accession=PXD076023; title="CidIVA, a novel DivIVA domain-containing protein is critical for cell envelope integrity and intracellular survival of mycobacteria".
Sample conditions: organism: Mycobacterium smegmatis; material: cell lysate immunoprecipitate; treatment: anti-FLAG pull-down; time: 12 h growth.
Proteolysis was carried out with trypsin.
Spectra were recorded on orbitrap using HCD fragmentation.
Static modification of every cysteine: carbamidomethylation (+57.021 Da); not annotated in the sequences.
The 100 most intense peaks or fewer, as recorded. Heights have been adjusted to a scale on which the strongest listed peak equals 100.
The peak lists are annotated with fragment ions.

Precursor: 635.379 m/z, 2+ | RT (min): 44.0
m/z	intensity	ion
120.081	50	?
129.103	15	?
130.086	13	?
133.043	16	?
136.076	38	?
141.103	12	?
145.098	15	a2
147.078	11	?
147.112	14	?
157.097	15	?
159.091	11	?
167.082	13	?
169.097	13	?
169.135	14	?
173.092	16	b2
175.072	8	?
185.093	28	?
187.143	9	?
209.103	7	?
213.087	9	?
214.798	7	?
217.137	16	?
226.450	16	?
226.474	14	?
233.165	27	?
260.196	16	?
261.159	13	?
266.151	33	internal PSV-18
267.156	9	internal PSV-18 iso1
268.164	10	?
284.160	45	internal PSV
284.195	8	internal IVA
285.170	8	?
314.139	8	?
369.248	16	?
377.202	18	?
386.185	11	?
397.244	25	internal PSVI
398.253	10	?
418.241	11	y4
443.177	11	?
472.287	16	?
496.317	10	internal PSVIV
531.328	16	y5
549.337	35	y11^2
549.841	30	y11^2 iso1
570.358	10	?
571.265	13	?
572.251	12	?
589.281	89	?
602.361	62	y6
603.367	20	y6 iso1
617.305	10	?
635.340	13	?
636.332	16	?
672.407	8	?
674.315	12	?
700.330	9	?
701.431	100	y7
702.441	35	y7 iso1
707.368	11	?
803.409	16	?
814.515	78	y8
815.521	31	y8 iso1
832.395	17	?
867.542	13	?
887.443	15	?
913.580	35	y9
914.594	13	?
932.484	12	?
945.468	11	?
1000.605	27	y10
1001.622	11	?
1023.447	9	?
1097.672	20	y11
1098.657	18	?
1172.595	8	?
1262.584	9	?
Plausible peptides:
1. ATPSVIVALSGVR, 0.99
Modified residues: none
Cleavages seen: 8 of 12
Measured neutral mass: 1268.743 Da
Order taken from the database: A1-T2, S10-R13